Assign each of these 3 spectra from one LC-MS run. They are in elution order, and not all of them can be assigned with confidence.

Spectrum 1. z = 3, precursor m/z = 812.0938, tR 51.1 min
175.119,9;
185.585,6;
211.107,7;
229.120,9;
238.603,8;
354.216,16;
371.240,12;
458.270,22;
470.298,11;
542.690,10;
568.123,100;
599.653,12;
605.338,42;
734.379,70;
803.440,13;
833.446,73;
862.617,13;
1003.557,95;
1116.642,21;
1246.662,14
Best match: DLKLPVN(+0.98)GYGMEIGLVEFSPVR
Probability correct: 90%
PTMs: deamidation on N7
Error: -0.7 ppm
Interpreted peaks:
175.119 y1
371.240 y3
458.270 y4
605.338 y5
734.379 y6
833.446 y7
1003.557 y9
1116.642 y10
229.120 b2
470.298 b4
354.216 y3-NH3
211.107 b2-H2O

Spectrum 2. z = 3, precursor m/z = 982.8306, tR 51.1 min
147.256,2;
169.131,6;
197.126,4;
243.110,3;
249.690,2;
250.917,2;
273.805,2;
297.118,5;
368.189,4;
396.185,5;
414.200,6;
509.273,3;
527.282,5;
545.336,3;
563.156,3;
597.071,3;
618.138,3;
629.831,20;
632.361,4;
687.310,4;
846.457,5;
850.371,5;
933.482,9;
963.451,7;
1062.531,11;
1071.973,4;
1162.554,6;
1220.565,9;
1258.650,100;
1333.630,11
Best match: no reliable match

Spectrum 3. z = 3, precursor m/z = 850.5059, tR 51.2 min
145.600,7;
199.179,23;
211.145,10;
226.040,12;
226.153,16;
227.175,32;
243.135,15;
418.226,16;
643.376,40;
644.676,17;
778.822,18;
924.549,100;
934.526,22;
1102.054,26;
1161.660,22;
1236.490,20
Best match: LLLELVEFSEKPLIPALPKPSSK selected as M+1
Probability correct: 60%
Interpreted peaks:
418.226 y4
643.376 y6
924.549 y9
934.526 y17^2
1161.660 y21^2
227.175 b2
199.179 a2
211.145 int. PL
226.153 int. KP
243.135 int. LE

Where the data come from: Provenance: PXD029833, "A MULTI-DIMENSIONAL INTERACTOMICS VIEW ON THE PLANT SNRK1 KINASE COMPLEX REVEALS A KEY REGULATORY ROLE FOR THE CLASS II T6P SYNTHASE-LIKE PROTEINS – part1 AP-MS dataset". Organism: Arabidopsis thaliana. Proteolytic enzyme: trypsin.